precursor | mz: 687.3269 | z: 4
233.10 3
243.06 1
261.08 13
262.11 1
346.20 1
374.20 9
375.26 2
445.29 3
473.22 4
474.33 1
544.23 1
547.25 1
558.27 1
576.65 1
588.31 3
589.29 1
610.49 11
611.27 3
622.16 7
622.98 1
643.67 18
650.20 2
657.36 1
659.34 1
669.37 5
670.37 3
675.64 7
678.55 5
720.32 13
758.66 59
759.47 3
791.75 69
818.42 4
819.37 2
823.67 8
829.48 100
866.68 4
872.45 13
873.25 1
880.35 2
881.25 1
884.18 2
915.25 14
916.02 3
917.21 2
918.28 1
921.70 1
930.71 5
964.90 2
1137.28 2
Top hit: MEIVDDDVPSFHAHGYQEKVSSVR with an M+1 precursor
Certainty: tentative
Lower-ranked matches: MEIVDDDVPSFHAHGYQ[Deamidated]EKVSSVR - speculative
Observed mass: 2745.278 Da (M+1 peak)
Interpreted peaks for the leading candidate: 233.10 a2, 261.08 b2, 374.20 b3, 375.26 b3 isotope, 445.29 a4, 473.22 b4, 474.33 b4 isotope, 588.31 b5, 589.29 b5 isotope, 610.49 y16+++, 643.67 y17+++, 675.64 y6, 758.66 y20+++, 791.75 y21+++, 818.42 b7, 819.37 b7 isotope, 829.48 y22+++, 866.68 y15++, 872.45 y23+++, 915.25 y16++, 1137.28 y20++

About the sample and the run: The specimen is from Rattus norvegicus. Experimental condition: strain: Brown Norway; material: retina. The proteins had been digested by trypsin. Source instrument: LTQ Orbitrap Velos. Expect fragment mass errors of up to 0.5 m/z.